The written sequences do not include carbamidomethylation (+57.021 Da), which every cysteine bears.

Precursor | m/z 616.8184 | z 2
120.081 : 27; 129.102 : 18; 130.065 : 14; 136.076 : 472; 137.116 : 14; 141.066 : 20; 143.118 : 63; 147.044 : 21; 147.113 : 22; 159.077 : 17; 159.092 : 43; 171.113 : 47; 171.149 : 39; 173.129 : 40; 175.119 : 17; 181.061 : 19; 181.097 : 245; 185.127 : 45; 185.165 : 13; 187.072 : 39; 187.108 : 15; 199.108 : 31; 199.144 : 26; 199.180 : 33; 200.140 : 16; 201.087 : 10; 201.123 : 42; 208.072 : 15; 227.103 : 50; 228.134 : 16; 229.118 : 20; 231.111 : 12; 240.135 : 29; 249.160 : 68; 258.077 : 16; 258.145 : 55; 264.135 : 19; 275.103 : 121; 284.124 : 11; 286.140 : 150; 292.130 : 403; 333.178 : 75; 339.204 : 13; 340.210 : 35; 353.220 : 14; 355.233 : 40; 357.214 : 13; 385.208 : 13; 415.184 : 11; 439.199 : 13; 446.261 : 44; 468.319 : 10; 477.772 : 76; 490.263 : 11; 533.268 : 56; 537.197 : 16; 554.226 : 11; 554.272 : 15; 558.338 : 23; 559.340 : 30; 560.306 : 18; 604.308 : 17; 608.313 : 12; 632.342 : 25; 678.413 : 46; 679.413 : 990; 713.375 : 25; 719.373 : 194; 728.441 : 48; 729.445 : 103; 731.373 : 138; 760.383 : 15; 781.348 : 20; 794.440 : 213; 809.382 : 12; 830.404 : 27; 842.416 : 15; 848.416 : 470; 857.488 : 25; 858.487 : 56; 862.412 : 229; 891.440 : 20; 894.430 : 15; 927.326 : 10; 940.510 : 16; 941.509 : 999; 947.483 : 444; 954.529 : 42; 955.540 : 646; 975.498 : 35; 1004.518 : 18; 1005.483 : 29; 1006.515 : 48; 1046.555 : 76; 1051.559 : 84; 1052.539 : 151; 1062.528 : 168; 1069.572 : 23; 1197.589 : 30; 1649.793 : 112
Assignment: YQFDPNLGIR(+10.01) (prob. 99%)
PTMs: a heavy SILAC label on R10
Elemental formula: C50[13C]6H83N11[15N]4O16
Monoisotopic mass: 1231.6225 Da
Mass error: -0.2 ppm
Cleavages seen: 7 of 9
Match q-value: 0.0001
Protein match: Proteasome adapter and scaffold protein ECM29 (ECPAS, Q5VYK3)
Protein's organism: Homo sapiens
Precursor neutral mass: 1231.622 Da
Residues whose order the peaks leave open: P5-N6, G8-I9
Peak annotations: 185.127 -> y1, 355.233 -> y3, 468.319 -> y4, 679.413 -> y6, 340.210 -> y6²⁺, 794.440 -> y7, 941.509 -> y8, 1069.572 -> y9, 292.130 -> b2, 439.199 -> b3, 554.226 -> b4, 1051.559 -> y9-H2O, 1052.539 -> y9-NH3, 275.103 -> b2-NH3, 537.197 -> b4-NH3, 264.135 -> a2, 143.118 -> int LG-CO, 171.113 -> int LG, 200.140 -> int NL-CO, 228.134 -> int NL, 120.081 -> imm F, 136.076 -> imm Y

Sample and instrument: Derived from Homo sapiens. The sample: strain: Jurkat T cells with heavy-labelled Raji B cells; material: PD-1-OST affinity-purified complexes from cell lysate; extract: Strep-Tactin affinity purification. Cleavage enzyme: trypsin. The instrument used was Orbitrap Fusion Lumos. Charge deconvolution was applied to those fragments whose charge was readable.